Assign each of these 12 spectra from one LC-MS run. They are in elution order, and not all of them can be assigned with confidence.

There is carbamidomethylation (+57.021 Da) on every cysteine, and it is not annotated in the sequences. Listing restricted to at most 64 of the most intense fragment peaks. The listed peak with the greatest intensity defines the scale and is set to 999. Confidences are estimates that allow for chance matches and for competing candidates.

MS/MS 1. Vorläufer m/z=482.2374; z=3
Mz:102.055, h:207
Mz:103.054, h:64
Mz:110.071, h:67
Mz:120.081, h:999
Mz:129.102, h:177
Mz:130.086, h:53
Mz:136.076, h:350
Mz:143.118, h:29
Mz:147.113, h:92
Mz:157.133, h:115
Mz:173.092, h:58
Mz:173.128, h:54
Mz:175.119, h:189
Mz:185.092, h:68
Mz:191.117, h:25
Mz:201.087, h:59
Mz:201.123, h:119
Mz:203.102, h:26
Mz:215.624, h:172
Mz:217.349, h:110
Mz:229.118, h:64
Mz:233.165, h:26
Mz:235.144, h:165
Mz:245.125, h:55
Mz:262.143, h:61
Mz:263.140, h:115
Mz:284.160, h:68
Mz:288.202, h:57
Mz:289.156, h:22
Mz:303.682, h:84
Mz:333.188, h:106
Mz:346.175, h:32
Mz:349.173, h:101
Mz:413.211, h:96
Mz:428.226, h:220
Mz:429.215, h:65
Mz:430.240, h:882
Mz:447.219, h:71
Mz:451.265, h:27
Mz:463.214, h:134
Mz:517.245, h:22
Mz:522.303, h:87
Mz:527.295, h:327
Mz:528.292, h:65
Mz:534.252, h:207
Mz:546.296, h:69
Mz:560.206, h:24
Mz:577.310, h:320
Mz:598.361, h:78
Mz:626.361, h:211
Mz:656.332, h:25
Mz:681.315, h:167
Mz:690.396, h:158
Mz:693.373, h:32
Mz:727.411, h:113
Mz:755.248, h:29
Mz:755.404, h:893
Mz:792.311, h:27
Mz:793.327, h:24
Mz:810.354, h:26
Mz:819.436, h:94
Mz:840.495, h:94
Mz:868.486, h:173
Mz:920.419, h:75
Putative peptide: YVTTVAEFANSDK
Probability: 99%
Alternatives: -
Precursor error: +1.5 ppm | Share of listed intensity explained: 35% | Measured neutral mass: 1443.690 Da
Peak labels:
m/z 147.113: y1
m/z 262.143: y2
m/z 349.173: y3
m/z 463.214: y4
m/z 534.252: y5
m/z 681.315: y6
m/z 810.354: y7
m/z 263.140: b2
m/z 129.102: y1-H2O
m/z 130.086: y1-NH3
m/z 793.327: y7-NH3
m/z 245.125: b2-H2O
m/z 346.175: b3-H2O
m/z 447.219: b4-H2O
m/z 546.296: b5-H2O
m/z 235.144: a2
m/z 102.055: E immonium
m/z 120.081: F immonium
m/z 136.076: Y immonium
Another precursor seems to contribute: VRGDVVEIFPASR [z=3] - y1 175.119, y3 333.188, b4 428.226, y4 430.240, b5 527.295, y5 577.310, b6 626.361, y6 690.396, b7 755.404, y7 819.436, b8 868.486

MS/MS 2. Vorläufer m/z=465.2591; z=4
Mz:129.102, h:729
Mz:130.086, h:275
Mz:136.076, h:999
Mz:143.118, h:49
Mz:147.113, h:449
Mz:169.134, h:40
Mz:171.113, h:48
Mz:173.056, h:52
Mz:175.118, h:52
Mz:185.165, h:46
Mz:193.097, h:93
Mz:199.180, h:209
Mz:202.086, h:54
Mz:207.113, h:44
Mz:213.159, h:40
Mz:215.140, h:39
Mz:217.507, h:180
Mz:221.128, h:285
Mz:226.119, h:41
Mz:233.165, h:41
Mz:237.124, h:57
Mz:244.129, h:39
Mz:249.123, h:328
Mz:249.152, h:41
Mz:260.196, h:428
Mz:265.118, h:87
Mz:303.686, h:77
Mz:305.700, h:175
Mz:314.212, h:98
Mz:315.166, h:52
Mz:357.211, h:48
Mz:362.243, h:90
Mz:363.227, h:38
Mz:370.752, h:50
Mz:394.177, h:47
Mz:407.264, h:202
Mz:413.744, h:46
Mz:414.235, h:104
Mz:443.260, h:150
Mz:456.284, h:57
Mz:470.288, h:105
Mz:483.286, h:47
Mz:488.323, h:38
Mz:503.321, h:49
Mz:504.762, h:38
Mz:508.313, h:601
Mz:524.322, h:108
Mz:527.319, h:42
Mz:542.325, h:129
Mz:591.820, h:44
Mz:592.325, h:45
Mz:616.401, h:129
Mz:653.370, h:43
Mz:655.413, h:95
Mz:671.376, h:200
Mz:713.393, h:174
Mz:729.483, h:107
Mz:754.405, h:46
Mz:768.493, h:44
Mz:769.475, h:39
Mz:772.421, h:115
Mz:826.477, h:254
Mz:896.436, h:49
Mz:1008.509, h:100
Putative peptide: KADKVLIGGGM[Oxidation]TYTFLK
Probability: 99%
Alternatives: -
Precursor error: +0.2 ppm | Share of listed intensity explained: 69% | Measured neutral mass: 1857.007 Da
Peak labels:
m/z 147.113: y1
m/z 260.196: y2
m/z 407.264: y3
m/z 508.313: y4
m/z 671.376: y5
m/z 772.421: y6
m/z 315.166: b3
m/z 443.260: b4
m/z 542.325: b5
m/z 655.413: b6
m/z 768.493: b7
m/z 470.288: b10++
m/z 129.102: y1-H2O
m/z 130.086: y1-NH3
m/z 653.370: y5-H2O
m/z 754.405: y6-H2O
m/z 524.322: b5-H2O
m/z 143.118: IG-CO internal
m/z 171.113: IG internal
m/z 185.165: VL-CO internal
m/z 213.159: VL internal
m/z 221.128: TF-CO internal
m/z 237.124: TY-CO internal
m/z 244.129: DK internal
m/z 249.123: TF internal
m/z 265.118: TY internal
m/z 414.235: ADKV internal
m/z 456.284: DKVL internal
m/z 136.076: Y immonium

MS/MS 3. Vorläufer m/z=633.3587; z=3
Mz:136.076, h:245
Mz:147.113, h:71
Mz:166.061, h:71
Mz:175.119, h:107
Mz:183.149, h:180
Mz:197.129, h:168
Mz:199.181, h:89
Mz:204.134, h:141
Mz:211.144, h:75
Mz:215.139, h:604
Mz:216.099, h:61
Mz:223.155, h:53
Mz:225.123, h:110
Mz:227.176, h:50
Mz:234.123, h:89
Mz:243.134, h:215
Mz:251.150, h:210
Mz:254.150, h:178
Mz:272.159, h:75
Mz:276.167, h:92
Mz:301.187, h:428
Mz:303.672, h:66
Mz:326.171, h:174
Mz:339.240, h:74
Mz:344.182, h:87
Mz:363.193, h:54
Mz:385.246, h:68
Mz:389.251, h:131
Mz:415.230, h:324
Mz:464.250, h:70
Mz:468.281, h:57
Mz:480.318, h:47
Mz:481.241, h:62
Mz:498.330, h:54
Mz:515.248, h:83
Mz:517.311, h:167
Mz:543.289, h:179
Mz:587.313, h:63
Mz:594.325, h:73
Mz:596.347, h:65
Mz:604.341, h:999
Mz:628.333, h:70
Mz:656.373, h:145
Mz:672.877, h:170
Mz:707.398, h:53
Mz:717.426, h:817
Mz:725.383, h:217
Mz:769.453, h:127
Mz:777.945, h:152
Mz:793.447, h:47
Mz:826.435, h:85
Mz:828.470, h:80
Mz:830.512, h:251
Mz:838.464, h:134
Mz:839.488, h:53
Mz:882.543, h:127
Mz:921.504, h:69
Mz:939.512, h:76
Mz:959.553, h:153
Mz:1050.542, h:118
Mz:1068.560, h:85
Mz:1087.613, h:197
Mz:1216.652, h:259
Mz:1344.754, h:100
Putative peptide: ELTPIKEQEIISQLTR
Probability: 99%
Alternatives: -
Precursor error: +1.2 ppm | Share of listed intensity explained: 63% | Measured neutral mass: 1897.054 Da
Peak labels:
m/z 175.119: y1
m/z 276.167: y2
m/z 389.251: y3
m/z 517.311: y4
m/z 604.341: y5
m/z 717.426: y6
m/z 830.512: y7
m/z 959.553: y8
m/z 1087.613: y9
m/z 1216.652: y10
m/z 1344.754: y11
m/z 672.877: y11++
m/z 777.945: y13++
m/z 828.470: y14++
m/z 243.134: b2
m/z 344.182: b3
m/z 939.512: b8
m/z 1068.560: b9
m/z 587.313: y5-NH3
m/z 225.123: b2-H2O
m/z 326.171: b3-H2O
m/z 793.447: b7-H2O
m/z 921.504: b8-H2O
m/z 1050.542: b9-H2O
m/z 215.139: a2
m/z 183.149: PI-CO internal
m/z 199.181: II-CO internal
m/z 211.144: PI internal
m/z 216.099: SQ internal
m/z 227.176: II internal
m/z 339.240: PIK internal
m/z 468.281: PIKE internal
m/z 515.248: KEQE internal
m/z 725.383: PIKEQE internal
Another precursor seems to contribute: LHTELLKEDTLHDFYTLYPGK [z=4] - y1 147.113, y2 204.134, b2 251.150, y3 301.187, y4 464.250, b4 481.241, b5 594.325

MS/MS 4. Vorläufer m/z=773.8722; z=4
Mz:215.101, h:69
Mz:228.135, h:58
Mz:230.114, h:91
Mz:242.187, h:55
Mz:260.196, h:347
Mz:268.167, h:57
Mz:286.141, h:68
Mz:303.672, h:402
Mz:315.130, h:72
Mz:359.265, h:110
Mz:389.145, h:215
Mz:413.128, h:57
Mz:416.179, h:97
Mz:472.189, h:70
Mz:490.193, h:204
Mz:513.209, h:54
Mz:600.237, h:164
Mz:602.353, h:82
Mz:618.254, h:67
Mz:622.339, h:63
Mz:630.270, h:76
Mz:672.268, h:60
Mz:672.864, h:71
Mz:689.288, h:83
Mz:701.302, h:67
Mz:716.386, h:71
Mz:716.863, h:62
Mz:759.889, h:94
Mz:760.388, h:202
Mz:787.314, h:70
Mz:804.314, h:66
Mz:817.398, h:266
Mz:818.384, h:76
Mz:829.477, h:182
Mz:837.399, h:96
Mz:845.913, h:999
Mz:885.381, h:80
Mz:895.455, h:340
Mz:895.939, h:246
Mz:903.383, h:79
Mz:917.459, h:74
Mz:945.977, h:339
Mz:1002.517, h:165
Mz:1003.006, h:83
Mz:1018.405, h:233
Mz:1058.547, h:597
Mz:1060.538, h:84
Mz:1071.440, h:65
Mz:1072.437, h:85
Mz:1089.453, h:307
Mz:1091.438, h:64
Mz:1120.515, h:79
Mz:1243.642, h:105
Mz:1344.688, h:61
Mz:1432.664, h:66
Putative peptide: SDWTQADVDALTVGDSSTGKGGDNLNEVLK
Probability: 99%
Alternatives: -
Precursor error: +0.5 ppm | Share of listed intensity explained: 78% | Measured neutral mass: 3091.460 Da
Peak labels:
m/z 260.196: y2
m/z 359.265: y3
m/z 602.353: y5
m/z 829.477: y7
m/z 1058.547: y10
m/z 1243.642: y12
m/z 622.339: y12++
m/z 1344.688: y13
m/z 672.864: y13++
m/z 716.386: y14++
m/z 759.889: y15++
m/z 817.398: y16++
m/z 845.913: y17++
m/z 895.455: y18++
m/z 945.977: y19++
m/z 1002.517: y20++
m/z 389.145: b3
m/z 490.193: b4
m/z 618.254: b5
m/z 689.288: b6
m/z 804.314: b7
m/z 903.383: b8
m/z 1018.405: b9
m/z 1089.453: b10
m/z 242.187: y2-H2O
m/z 837.399: y17-NH3++
m/z 472.189: b4-H2O
m/z 600.237: b5-H2O
m/z 672.268: b6-NH3
m/z 885.381: b8-H2O
m/z 1071.440: b10-H2O
m/z 1072.437: b10-NH3
m/z 215.101: DV internal
m/z 228.135: NL internal
m/z 230.114: TQ internal
m/z 286.141: ADV internal
m/z 315.130: QAD internal
m/z 416.179: TQAD internal

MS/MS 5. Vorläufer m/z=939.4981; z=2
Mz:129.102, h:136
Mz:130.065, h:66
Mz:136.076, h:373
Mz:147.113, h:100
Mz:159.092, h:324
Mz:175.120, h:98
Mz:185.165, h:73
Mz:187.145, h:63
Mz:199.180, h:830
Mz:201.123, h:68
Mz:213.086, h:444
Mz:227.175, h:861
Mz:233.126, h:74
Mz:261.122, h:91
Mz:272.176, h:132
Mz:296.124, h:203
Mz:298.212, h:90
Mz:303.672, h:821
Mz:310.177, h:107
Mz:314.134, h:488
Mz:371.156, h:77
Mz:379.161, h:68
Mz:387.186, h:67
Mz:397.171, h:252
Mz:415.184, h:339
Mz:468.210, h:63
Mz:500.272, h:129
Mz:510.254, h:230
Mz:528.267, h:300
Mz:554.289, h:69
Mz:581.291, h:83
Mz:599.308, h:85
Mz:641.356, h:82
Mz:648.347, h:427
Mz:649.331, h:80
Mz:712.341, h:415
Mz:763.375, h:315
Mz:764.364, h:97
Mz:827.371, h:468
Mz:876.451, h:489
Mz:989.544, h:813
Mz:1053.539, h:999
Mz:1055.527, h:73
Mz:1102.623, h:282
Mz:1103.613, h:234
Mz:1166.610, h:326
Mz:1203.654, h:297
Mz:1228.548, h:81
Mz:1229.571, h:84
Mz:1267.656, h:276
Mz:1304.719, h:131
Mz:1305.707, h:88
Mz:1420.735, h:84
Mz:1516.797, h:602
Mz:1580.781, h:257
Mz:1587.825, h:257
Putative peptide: IIAPDTTILIDYM[Oxidation]LNR
Probability: 90%
Alternatives: -
Precursor error: -8.1 ppm | Share of listed intensity explained: 65% | Measured neutral mass: 1876.982 Da
Peak labels:
m/z 175.120: y1
m/z 712.341: y5
m/z 827.371: y6
m/z 1053.539: y8
m/z 1166.610: y9
m/z 1267.656: y10
m/z 1580.781: y13
m/z 227.175: b2
m/z 298.212: b3
m/z 648.347: y5-CH4SO
m/z 763.375: y6-CH4SO
m/z 876.451: y7-CH4SO
m/z 989.544: y8-CH4SO
m/z 1102.623: y9-CH4SO
m/z 1304.719: y11-CH4SO
m/z 1516.797: y13-CH4SO
m/z 199.180: a2
m/z 296.124: PDT-H2O internal
m/z 314.134: PDT internal
m/z 415.184: PDTT internal
m/z 528.267: PDTTI internal
m/z 136.076: Y immonium

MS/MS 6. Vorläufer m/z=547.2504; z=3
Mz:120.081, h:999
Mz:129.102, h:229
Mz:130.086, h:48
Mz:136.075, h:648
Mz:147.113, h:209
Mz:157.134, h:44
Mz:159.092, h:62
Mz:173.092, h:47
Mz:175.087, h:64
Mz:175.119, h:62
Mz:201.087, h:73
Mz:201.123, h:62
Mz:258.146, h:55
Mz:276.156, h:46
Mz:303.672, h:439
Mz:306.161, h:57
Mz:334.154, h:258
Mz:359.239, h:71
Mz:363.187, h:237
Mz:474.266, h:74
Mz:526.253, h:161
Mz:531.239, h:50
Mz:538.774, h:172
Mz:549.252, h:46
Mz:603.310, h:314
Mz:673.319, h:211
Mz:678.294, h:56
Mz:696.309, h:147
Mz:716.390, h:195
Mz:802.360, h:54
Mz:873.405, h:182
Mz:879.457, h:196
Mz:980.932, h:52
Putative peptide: FWTNFAAEFYSEK
Probability: 99%
Alternatives: -
Precursor error: -3.7 ppm | Share of listed intensity explained: 69% | Measured neutral mass: 1638.729 Da
Peak labels:
m/z 147.113: y1
m/z 276.156: y2
m/z 363.187: y3
m/z 526.253: y4
m/z 673.319: y5
m/z 802.360: y6
m/z 873.405: y7
m/z 334.154: b2
m/z 549.252: b4
m/z 696.309: b5
m/z 129.102: y1-H2O
m/z 130.086: y1-NH3
m/z 258.146: y2-H2O
m/z 173.092: y3-H2O++
m/z 531.239: b4-H2O
m/z 678.294: b5-H2O
m/z 306.161: a2
m/z 201.087: AE internal
m/z 120.081: F immonium
m/z 136.075: Y immonium
m/z 159.092: W immonium

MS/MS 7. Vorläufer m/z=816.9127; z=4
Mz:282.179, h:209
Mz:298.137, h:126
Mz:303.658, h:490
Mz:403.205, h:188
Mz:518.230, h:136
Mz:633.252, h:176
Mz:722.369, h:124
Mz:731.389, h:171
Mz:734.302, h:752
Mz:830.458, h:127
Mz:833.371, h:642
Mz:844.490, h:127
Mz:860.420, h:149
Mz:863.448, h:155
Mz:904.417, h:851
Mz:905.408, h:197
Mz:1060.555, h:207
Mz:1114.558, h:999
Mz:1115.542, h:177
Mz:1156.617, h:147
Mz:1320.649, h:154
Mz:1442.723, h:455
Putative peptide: TVSKDTVITDIM[Oxidation]PLIYDSAAPIAVTDDNNR
Probability: 90%
Alternatives: -
Precursor error: -0.4 ppm | Share of listed intensity explained: 70% | Measured neutral mass: 3263.622 Da
Peak labels:
m/z 403.205: y3
m/z 518.230: y4
m/z 633.252: y5
m/z 734.302: y6
m/z 833.371: y7
m/z 904.417: y8
m/z 1114.558: y10
m/z 731.389: b7
m/z 844.490: b8
m/z 1060.555: b10
m/z 1320.649: b12
m/z 1156.617: b11-NH3
m/z 282.179: API internal

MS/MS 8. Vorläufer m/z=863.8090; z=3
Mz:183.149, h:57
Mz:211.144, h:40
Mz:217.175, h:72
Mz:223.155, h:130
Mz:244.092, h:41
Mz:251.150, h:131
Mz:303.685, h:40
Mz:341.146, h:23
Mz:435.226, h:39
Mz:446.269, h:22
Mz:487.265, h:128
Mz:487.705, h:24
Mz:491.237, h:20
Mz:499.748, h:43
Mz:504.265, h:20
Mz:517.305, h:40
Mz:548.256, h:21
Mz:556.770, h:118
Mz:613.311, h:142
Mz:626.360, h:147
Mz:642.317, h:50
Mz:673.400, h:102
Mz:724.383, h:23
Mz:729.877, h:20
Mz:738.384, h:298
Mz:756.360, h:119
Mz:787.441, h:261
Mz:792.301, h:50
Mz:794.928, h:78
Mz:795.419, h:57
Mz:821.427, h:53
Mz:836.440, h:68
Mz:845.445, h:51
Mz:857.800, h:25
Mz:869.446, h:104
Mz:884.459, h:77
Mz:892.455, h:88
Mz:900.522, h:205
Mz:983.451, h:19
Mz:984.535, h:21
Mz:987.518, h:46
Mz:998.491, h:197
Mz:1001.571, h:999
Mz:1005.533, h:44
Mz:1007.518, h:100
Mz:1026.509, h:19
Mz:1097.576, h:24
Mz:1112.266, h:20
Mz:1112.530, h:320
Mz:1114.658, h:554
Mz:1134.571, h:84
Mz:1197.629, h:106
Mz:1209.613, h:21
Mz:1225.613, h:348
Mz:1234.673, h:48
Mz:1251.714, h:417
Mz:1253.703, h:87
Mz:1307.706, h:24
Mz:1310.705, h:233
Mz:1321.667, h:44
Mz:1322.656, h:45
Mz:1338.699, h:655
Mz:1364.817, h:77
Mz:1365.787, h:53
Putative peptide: RGELGENLENLIHITINGVATGLR
Probability: 99%
Alternatives: -
Precursor error: +0.7 ppm | Share of listed intensity explained: 81% | Measured neutral mass: 2588.405 Da
Peak labels:
m/z 446.269: y4
m/z 517.305: y5
m/z 673.400: y7
m/z 787.441: y8
m/z 900.522: y9
m/z 1001.571: y10
m/z 1114.658: y11
m/z 1251.714: y12
m/z 626.360: y12++
m/z 642.317: b6
m/z 756.360: b7
m/z 869.446: b8
m/z 435.226: b8++
m/z 998.491: b9
m/z 499.748: b9++
m/z 1112.530: b10
m/z 556.770: b10++
m/z 1225.613: b11
m/z 613.311: b11++
m/z 1338.699: b12
m/z 738.384: b13++
m/z 794.928: b14++
m/z 845.445: b15++
m/z 987.518: b18++
m/z 984.535: y10-NH3
m/z 1234.673: y12-NH3
m/z 491.237: b9-NH3++
m/z 548.256: b10-NH3++
m/z 1321.667: b12-NH3
m/z 729.877: b13-NH3++
m/z 836.440: b15-H2O++
m/z 1310.705: a12
m/z 857.800: parent-H2O+++
m/z 223.155: IH-CO internal
m/z 244.092: EN internal
m/z 251.150: IH internal

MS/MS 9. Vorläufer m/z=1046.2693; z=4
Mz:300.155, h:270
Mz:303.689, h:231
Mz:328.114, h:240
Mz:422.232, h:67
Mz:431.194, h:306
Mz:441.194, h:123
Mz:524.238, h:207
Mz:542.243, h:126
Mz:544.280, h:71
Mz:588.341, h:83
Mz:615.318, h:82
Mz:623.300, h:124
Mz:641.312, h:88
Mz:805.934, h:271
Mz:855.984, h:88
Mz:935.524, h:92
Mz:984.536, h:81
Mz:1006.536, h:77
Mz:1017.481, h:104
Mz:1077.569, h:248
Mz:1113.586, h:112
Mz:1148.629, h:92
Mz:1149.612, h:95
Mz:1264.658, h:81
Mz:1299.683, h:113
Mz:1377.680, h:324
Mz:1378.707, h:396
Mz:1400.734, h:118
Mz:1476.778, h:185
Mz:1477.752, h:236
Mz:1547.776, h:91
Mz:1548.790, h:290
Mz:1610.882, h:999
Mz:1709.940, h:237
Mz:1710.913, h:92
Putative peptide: DALPDDLTVYNVAGTNSYDGDYIVPITSVETGKYIFQK
Probability: 60%
Alternatives: -
Measured neutral mass: 4181.048 Da
Peak labels:
m/z 422.232: y3
m/z 984.536: y8
m/z 1113.586: y9
m/z 1299.683: y11
m/z 1400.734: y12
m/z 1610.882: y14
m/z 805.934: y14++
m/z 1709.940: y15
m/z 300.155: b3
m/z 328.114: PDD internal
m/z 441.194: LPDD internal
m/z 542.243: PDDLT internal
m/z 641.312: PDDLTV internal

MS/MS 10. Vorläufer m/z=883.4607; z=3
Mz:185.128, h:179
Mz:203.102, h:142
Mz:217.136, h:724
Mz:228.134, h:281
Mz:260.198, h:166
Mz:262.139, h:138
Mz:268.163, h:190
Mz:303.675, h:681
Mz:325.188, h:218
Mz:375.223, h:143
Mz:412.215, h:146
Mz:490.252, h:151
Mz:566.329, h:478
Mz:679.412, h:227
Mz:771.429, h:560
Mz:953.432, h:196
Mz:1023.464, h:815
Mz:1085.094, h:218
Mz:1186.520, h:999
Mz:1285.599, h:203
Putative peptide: AINPIGIVLSGGPSSVYAEDAFDIDK
Probability: 90%
Alternatives: -
Precursor error: +8.4 ppm | Share of listed intensity explained: 59% | Measured neutral mass: 2647.360 Da
Peak labels:
m/z 262.139: y2
m/z 375.223: y3
m/z 490.252: y4
m/z 1023.464: y9
m/z 1186.520: y10
m/z 1285.599: y11
m/z 185.128: b2
m/z 566.329: b6
m/z 679.412: b7
m/z 228.134: IN internal
m/z 268.163: PIG internal
m/z 325.188: INP internal

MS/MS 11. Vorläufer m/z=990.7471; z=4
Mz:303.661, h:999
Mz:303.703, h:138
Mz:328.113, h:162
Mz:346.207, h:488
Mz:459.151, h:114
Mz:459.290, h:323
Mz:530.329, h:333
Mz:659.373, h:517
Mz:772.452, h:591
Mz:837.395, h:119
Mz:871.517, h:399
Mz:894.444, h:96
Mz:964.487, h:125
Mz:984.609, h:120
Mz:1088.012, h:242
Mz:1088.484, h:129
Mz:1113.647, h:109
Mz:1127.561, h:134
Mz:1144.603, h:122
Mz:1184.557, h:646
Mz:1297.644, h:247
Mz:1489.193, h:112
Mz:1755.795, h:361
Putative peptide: NLKNHIEFFANTDEISDDAITLDTEELVLEAIAQK
Probability: 90%
Alternatives: -
Precursor error: -2.4 ppm | Share of listed intensity explained: 49% | Measured neutral mass: 3958.959 Da
Peak labels:
m/z 346.207: y3
m/z 459.290: y4
m/z 530.329: y5
m/z 659.373: y6
m/z 772.452: y7
m/z 871.517: y8
m/z 984.609: y9
m/z 1113.647: y10
m/z 837.395: b14++
m/z 1088.012: b19++

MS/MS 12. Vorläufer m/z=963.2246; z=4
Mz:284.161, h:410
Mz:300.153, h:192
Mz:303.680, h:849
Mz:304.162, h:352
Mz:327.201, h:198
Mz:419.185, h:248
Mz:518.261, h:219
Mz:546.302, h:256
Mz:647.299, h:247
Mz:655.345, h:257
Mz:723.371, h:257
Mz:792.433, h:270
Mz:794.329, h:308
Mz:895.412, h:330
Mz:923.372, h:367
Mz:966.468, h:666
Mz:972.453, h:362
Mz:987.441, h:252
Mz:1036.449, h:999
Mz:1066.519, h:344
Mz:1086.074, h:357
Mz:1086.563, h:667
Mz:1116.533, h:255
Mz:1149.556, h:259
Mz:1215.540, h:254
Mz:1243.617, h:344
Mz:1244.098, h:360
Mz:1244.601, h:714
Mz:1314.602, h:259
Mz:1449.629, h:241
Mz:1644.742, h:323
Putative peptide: STLSAAIMGNPIFEVTQGEILLDGENILEM[Oxidation]EVDER
Probability: 90%
Alternatives: -
Precursor error: -0.2 ppm | Share of listed intensity explained: 37% | Measured neutral mass: 3848.869 Da
Peak labels:
m/z 304.162: y2
m/z 419.185: y3
m/z 518.261: y4
m/z 647.299: y5
m/z 794.329: y6
m/z 923.372: y7
m/z 1036.449: y8
m/z 1149.556: y9
m/z 1449.629: y12
m/z 972.453: y8-CH4SO
m/z 284.161: b3-H2O
m/z 300.153: GEI internal

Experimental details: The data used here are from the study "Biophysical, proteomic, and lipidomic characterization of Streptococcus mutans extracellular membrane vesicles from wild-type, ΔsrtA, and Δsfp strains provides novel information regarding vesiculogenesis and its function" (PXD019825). Species sampled: Streptococcus mutans serotype C. Sample conditions: material: cytoplasmic membrane; medium: Terleckyj defined medium; genotype: wild type. Proteins were digested with trypsin. The instrument was Q Exactive HF.